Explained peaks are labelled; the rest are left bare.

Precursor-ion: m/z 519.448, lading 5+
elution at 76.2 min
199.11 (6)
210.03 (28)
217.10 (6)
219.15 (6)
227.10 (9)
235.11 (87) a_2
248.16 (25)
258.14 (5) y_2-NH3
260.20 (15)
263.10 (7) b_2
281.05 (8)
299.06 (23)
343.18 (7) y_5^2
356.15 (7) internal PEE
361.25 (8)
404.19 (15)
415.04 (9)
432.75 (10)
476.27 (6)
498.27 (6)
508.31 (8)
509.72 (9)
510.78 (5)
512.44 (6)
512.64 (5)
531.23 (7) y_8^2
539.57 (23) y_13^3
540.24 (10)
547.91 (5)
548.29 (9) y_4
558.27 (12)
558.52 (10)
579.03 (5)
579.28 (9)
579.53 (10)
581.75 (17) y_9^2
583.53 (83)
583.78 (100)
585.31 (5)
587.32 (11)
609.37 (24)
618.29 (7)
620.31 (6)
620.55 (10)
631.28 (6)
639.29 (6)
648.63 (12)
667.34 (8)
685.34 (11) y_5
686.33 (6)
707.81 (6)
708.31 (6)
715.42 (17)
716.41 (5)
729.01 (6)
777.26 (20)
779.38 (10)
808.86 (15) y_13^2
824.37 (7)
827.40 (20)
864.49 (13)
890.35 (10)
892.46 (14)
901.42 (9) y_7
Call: DFTTREVKPEEVTC[Carbamidomethyl]SEHC[Carbamidomethyl]LQK [90%]
PTMs: carbamidomethylation on C14 and carbamidomethylation on C18; Formula: C108H173N31O39S2; Explained intensity: 23%; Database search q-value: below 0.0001; From protein: Mitochondrial import inner membrane translocase subunit Tim9 (Timm9, Q9WV98); Residues: 35-55; Species: Mus musculus; Order taken from the database: D1-F2, T3-K8, P9-V12, S15-E16, C18-K21

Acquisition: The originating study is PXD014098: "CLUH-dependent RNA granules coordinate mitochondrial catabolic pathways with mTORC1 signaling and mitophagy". The analysed material came from Mus musculus. Digestion protease: trypsin. Fragmentation: HCD; instrument: Q Exactive.